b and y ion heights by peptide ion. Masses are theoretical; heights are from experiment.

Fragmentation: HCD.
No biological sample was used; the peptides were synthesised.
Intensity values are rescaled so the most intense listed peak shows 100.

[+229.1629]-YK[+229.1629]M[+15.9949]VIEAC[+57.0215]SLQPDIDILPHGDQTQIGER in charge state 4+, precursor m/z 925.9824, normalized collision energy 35
175.12 7 y1
361.18 5 y3
375.75 1 b2 2+
449.27 2 b3 2+
474.27 3 y4
498.80 5 b4 2+
555.34 7 b5 2+
570.77 23 y10 2+
602.33 3 y5
619.30 29 y11 2+
619.86 9 b6 2+
655.38 10 b7 2+
675.84 5 y12 2+
732.38 3 y13 2+
735.40 15 b8 2+
750.49 2 b2
778.91 35 b9 2+
831.43 18 y7
835.46 22 b10 2+
846.44 3 y15 2+
899.49 56 b11 2+
946.46 7 y8
952.48 7 y17 2+
996.60 2 b4
1003.48 35 y9
1005.53 9 b13 2+
1062.07 2 b14 2+
1109.68 3 b5
1119.58 14 b15 2+
1140.54 16 y10
1176.12 2 b16 2+
1232.67 2 b17 2+
1237.59 100 y11
1309.76 4 b7
1350.68 12 y12
1463.76 3 y13
1556.82 1 b9
1578.79 3 y14
1669.91 1 b10
1670.87 1 b25 2+
1797.96 3 b11
1903.95 2 y17

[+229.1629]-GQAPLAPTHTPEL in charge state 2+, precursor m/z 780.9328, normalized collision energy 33
261.14 4 y2
287.19 3 b1
358.20 52 y3
415.25 12 b2
459.24 15 y4
486.29 34 b3
551.81 46 b9 2+
583.34 4 b4
596.30 5 y5
602.34 96 b10 2+
650.86 4 b11 2+
696.42 31 b5
715.39 16 b12 2+
767.46 100 b6
794.40 7 y7
864.51 3 b7
865.44 2 y8
965.56 36 b8
1102.62 12 b9
1203.67 11 b10

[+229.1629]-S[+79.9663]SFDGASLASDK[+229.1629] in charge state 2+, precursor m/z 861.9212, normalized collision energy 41
376.28 100 y1
397.17 8 b1
491.30 14 y2
578.33 22 y3
762.46 6 y5
977.55 5 y8

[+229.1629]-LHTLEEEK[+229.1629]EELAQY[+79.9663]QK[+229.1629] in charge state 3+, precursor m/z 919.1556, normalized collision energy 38
343.25 98 b1
376.28 100 y1
480.31 39 b2
504.33 26 y2
581.36 19 b3
694.44 14 b4
719.92 25 b8 2+
747.36 25 y3
784.44 28 b9 2+
823.49 15 b5
837.95 11 y9 2+
848.96 51 b10 2+
905.50 35 b11 2+
941.02 20 b12 2+
946.46 31 y5
952.53 15 b6
1005.05 15 b13 2+
1031.51 9 y12 2+
1059.54 15 y6
1081.57 15 b7
1088.05 8 y13 2+
1138.58 11 y14 2+
1190.60 13 b15 2+
1207.11 16 y15 2+

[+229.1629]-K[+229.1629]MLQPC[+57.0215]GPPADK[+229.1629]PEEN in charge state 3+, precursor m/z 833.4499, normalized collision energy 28
294.22 2 b1 2+
359.74 4 b2 2+
416.28 15 b3 2+
480.31 100 b4 2+
488.20 11 y4
528.84 3 b5 2+
564.79 2 y8 2+
587.43 4 b1
608.85 27 b6 2+
613.32 37 y9 2+
637.36 52 b7 2+
641.83 9 y10 2+
685.89 8 b8 2+
718.47 4 b2
721.84 1 y11 2+
769.93 7 b10 2+
770.37 46 y12 2+
831.55 10 b3
845.46 25 y5
959.61 37 b4
1006.08 8 b12 2+
1031.52 3 y7
1128.57 13 y8
1216.69 3 b6
1225.63 12 y9
1273.72 10 b7
1282.65 11 y10
1539.73 8 y12

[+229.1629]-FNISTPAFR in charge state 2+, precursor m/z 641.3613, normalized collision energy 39
175.12 100 y1
322.19 9 y2
377.24 38 b1
393.22 2 y3
490.28 28 y4
491.28 63 b2
591.32 6 y5
604.37 23 b3
678.36 17 y6
691.40 25 b4
791.44 8 y7
792.45 32 b5
905.48 16 y8
960.54 12 b7
1107.60 8 b8

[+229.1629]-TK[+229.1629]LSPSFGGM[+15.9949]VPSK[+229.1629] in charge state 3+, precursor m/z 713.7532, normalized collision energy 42
280.68 9 y3 2+
331.22 5 b1
344.74 11 b2 2+
376.28 35 y1
401.28 14 b3 2+
444.80 34 b4 2+
463.31 29 y2
493.33 2 b5 2+
536.84 25 b6 2+
560.36 100 y3
610.38 9 b7 2+
638.89 22 b8 2+
659.43 11 y4
667.40 40 b9 2+
688.48 11 b2
740.92 2 b10 2+
801.56 6 b3
888.59 10 b4
1072.68 2 b6
1276.77 1 b8
1333.79 3 b9

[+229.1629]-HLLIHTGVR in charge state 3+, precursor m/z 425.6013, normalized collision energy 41
175.12 37 y1
184.12 5 b1 2+
240.66 3 b2 2+
274.19 2 y2
285.16 7 y5 2+
331.21 13 y3
367.23 100 b1
432.26 34 y4
480.31 70 b2
569.32 19 y5
593.40 31 b3
682.40 6 y6
706.48 3 b4
795.48 3 y7
908.57 2 y8

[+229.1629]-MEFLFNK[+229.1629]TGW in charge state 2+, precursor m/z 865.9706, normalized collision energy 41
361.21 42 b1
490.25 97 b2
637.32 100 b3
684.89 7 b7 2+
720.42 21 y4
750.41 75 b4
763.93 5 b9 2+
834.47 18 y5
897.47 30 b5
981.54 23 y6
1011.52 27 b6
1094.62 14 y7
1241.69 10 y8
1370.73 7 y9

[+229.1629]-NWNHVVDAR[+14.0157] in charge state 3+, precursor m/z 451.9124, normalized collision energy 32
189.13 18 y1
260.17 100 y2
344.21 10 b1
355.70 9 y6 2+
375.20 11 y3
391.20 44 b4 2+
440.73 7 b5 2+
474.27 51 y4
490.27 2 b6 2+
530.29 11 b2
547.78 5 b7 2+
573.34 36 y5
644.34 66 b3
710.39 7 y6
781.39 11 b4

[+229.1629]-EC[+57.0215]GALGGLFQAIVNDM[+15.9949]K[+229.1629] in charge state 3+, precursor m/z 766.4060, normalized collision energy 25
376.28 38 y1
376.69 13 y4 2+
426.23 21 y5 2+
482.77 13 y6 2+
518.29 5 y7 2+
523.31 18 y2
582.32 5 y8 2+
638.34 26 y3
647.30 8 b4
752.38 100 y4
760.39 44 b5
817.41 10 b6
851.45 85 y5
874.43 33 b7
964.53 33 y6
987.51 80 b8
1035.57 26 y7
1134.58 26 b9
1163.63 10 y8
1262.64 13 b10
1333.68 26 b11
1446.76 13 b12

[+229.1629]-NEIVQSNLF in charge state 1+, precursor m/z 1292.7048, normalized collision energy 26
344.21 6 b1
473.26 29 b2
586.34 63 b3
685.41 80 b4
813.47 77 b5
900.50 44 b6
1014.54 68 b7
1127.63 100 b8

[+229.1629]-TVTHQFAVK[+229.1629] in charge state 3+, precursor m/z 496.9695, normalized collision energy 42
331.22 27 b1
334.70 23 b4 2+
376.28 99 y1
398.73 44 b5 2+
430.29 42 b2
472.26 8 b6 2+
475.34 41 y2
531.33 100 b3
546.38 67 y3
668.39 30 b4
693.45 28 y4
821.51 4 y5